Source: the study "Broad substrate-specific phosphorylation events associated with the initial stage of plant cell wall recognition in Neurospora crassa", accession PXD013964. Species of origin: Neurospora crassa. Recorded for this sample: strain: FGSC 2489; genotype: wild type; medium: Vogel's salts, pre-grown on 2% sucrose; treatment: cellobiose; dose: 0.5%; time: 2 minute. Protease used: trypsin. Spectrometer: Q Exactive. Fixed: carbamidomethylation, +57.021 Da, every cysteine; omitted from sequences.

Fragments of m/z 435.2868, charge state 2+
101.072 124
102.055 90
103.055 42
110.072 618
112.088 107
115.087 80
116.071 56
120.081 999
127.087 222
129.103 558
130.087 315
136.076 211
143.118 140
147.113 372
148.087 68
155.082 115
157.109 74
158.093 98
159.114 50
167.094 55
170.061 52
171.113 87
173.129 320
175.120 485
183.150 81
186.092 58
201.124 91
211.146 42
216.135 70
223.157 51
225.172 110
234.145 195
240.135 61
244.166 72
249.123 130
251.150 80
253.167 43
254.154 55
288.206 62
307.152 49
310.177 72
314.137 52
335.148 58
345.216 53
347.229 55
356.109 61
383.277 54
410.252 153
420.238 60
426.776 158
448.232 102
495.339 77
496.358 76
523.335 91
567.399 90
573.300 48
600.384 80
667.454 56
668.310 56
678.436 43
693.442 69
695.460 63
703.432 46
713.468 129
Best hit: RILIAQR (0.85)
PTMs: none
Elemental formula: C38H72N14O9
Error: -1.9 ppm
Matched intensity: 19%
Bonds covered: 6 of 6
Residues whose order the peaks leave open: none
Ion assignments:
  175.120 y1
  600.384 y5
  713.468 y6
  383.277 b3
  496.358 b4
  567.399 b5
  695.460 b6
  157.109 y1-H2O
  158.093 y1-NH3
  253.167 b2-NH3
  678.436 b6-NH3
  426.776 p-NH3++
  101.072 imm Q
  112.088 imm R-NH3